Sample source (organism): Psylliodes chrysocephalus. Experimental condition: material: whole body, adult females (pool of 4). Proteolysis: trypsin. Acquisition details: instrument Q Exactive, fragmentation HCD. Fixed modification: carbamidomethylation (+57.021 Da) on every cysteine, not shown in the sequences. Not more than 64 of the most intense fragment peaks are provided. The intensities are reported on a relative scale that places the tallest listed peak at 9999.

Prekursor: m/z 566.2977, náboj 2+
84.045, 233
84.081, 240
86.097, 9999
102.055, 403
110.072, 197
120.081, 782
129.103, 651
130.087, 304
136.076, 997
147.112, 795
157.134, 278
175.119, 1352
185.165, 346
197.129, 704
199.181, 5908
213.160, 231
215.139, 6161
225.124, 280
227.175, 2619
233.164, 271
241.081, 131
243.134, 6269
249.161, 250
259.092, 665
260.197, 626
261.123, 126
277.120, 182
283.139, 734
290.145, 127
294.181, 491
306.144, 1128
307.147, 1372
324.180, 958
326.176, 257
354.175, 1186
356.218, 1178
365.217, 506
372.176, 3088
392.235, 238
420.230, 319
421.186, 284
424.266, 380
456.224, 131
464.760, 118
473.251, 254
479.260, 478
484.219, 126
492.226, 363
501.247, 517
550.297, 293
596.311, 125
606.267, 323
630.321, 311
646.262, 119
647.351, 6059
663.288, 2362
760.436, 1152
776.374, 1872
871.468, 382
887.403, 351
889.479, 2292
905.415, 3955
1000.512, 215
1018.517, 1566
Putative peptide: IIELGNAMDR
Confidence: 99%
Other possibilities: -
Modified residues: none
Formula: C47H82N14O16S
Calculated mass: 1130.5754 Da
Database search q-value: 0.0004
From protein: DUF19 domain-containing protein (PSYICH_LOCUS6243, A0A9P0GD46)
Neutral mass: 1130.581 Da
Order not fixed by the main ion series: none
What each peak is:
y1	175.119
y2	290.145
y3	421.186
y4	492.226
y5	606.267
y6	663.288
y7	776.374
y8	905.415
b2	227.175
b3	356.218
y6-NH3	646.262
y8-H2O	887.403
a2	199.181
IE-CO internal	215.139
IE-H2O internal	225.124
IE internal	243.134
imm. E-H2O	84.045
imm. L/I	86.097
imm. E	102.055